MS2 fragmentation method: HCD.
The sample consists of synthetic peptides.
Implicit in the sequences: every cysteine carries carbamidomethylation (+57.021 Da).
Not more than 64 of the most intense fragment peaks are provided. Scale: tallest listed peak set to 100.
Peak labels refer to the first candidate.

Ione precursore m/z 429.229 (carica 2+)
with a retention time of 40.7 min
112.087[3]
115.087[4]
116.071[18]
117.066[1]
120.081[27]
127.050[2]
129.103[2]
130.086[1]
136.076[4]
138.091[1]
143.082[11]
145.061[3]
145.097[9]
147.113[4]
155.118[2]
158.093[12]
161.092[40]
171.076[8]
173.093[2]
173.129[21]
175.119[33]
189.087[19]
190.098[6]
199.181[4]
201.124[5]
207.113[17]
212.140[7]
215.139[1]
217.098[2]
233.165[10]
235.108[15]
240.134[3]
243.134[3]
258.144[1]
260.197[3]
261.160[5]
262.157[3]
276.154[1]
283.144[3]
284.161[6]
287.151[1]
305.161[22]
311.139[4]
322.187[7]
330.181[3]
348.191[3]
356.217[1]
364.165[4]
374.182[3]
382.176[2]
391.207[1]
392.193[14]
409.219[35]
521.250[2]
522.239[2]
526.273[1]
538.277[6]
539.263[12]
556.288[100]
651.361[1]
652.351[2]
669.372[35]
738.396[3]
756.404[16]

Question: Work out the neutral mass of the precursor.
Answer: Subtract 1.00728 from the m/z and multiply the result by 2: 856.443 Da.

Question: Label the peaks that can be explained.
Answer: {"y1 +R": 175.119, "y2 +F": 322.187, "y3 +S": 409.219, "y4 +F": 556.288, "y5 +I": 669.372, "y6 +S": 756.404, "b2 +TS": 189.087, "y1-NH3": 158.093, "y2-NH3": 305.161, "y3-H2O": 391.207, "y3-NH3": 392.193, "y4-H2O": 538.277, "y4-NH3": 539.263, "y5-H2O": 651.361, "y5-NH3": 652.351, "y6-H2O": 738.396, "b2-H2O": 171.076, "b3-H2O": 284.161, "a2": 161.092, "SI-CO internal": 173.129, "SI internal": 201.124, "FS-CO internal": 207.113, "FS-H2O internal": 217.098, "IF-CO internal": 233.165, "FS internal": 235.108, "IF internal": 261.160, "SIF-H2O internal": 330.181, "SIF internal": 348.191, "FSF-H2O internal": 364.165, "FSF internal": 382.176, "immonium R-NH3": 112.087, "immonium F": 120.081}

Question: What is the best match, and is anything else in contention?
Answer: TSIFSFR
Certainty: 0.99

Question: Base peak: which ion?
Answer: m/z: 556.288 | Ion: y4 | Description: the last 4 residues (FSFR), charge 1+